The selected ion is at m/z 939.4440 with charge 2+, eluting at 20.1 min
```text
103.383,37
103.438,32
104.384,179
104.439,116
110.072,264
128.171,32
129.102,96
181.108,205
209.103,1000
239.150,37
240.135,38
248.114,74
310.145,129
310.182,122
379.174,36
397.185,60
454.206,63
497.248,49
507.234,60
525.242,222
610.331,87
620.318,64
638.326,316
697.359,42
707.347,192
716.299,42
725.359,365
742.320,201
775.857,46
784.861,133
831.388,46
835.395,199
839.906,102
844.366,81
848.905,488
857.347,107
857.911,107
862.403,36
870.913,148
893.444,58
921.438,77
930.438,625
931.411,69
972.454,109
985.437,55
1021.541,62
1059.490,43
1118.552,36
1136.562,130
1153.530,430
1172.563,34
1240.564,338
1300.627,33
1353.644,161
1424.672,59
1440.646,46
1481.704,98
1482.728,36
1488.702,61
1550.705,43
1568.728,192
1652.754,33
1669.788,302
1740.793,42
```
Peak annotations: y6 = 742.32; y7 = 857.35; y8 = 985.44; y10 = 1153.53; y11 = 1240.56; y13 = 1424.67; y14 = 1481.70; y16 = 1669.79; y16++ = 835.40; y17++ = 870.91; b2 = 209.10; b4 = 397.19; b5 = 454.21; b6 = 525.24; b7 = 638.33; b8 = 725.36; b10 = 893.44; b11 = 1021.54; b12 = 1136.56; b15 = 1440.65; b16 = 1568.73; b16++ = 784.86; b17++ = 848.91; y16-NH3 = 1652.75; y17-NH3++ = 862.40; b4-H2O = 379.17; b6-H2O = 507.23; b7-H2O = 620.32; b8-H2O = 707.35; b12-H2O = 1118.55; b16-H2O = 1550.71; b16-H2O++ = 775.86; b17-H2O++ = 839.91; a2 = 181.11; a6 = 497.25; a7 = 610.33; a8 = 697.36; precursor-H2O++ = 930.44; H immonium = 110.07
Sequence: HATSGALSPAKDC[Carbamidomethyl]GSQKY (confidence 99%)
Calculated monoisotopic mass: 1876.8738 Da
Matched intensity: 79%
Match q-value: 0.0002
Observed mass: 1876.873 Da
Order taken from the database: T3-S4, P9-A10, C13-S15

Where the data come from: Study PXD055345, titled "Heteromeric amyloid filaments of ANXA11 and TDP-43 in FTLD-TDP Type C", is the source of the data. Origin (species): Homo sapiens. Sample details: material: prefrontal cortex, sarkosyl-insoluble filament extract; clinical group: FTLD-TDP type C; extract: sarkosyl-insoluble, chymotrypsin digest; fraction: 3. Protease used: chymotrypsin. Note that the data were acquired on Q Exactive Plus with HCD fragmentation.